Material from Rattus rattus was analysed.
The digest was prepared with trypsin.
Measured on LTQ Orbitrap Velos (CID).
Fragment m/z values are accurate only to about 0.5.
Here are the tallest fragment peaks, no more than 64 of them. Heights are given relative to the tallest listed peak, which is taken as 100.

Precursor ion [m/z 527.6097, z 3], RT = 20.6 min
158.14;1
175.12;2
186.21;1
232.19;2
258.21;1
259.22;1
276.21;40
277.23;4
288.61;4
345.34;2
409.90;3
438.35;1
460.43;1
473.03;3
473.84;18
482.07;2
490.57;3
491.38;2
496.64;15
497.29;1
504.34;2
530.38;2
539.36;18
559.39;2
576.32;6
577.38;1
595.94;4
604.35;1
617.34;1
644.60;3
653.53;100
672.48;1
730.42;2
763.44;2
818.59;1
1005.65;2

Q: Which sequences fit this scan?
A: (+304.21)-RDLEGSDIDTR
P(correct): 99%
Alternatives: none in contention

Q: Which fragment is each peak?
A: 653.53 b9++, 276.21 y2+, 539.36 b7++, 576.32 b2+, 288.61 b2++, 595.94 b8++, 409.90 b4++, 644.60 b9-H2O++, 473.03 b6-H2O++, 504.34 y4+, 482.07 b6++, 763.44 y7+, 577.38 b2+ isotope

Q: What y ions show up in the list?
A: y2, y4 and y7.

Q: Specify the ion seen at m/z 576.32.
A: The ion b2+ accounts for m/z 576.32: the first 2 residues (RD), charge 1+.

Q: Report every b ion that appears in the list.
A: b2, b4, b6, b7, b8 and b9.